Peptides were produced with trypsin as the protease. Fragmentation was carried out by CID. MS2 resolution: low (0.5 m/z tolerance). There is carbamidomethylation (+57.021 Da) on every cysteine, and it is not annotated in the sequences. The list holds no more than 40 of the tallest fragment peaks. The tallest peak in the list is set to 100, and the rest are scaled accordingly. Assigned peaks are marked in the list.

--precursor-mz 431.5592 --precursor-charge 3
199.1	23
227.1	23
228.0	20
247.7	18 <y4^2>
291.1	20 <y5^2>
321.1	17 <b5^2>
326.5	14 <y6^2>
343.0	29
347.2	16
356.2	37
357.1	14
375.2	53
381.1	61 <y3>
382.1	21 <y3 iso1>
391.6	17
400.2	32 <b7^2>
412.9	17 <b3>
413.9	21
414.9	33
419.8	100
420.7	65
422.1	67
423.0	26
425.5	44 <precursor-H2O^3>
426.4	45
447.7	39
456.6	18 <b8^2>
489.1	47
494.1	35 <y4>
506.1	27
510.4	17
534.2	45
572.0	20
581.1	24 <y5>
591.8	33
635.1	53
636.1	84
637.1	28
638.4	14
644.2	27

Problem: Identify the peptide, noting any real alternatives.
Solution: QHFLDASIAYK
Reliability: good, 90%
Also possible: n/a

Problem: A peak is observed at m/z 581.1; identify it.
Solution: The identity of the m/z 581.1 peak is y5: the last 5 residues (SIAYK), charge 1+.

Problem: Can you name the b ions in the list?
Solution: b3, b5, b7 and b8.

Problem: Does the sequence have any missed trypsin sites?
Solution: No missed cleavages.

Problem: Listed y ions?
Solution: y3, y4, y5 and y6.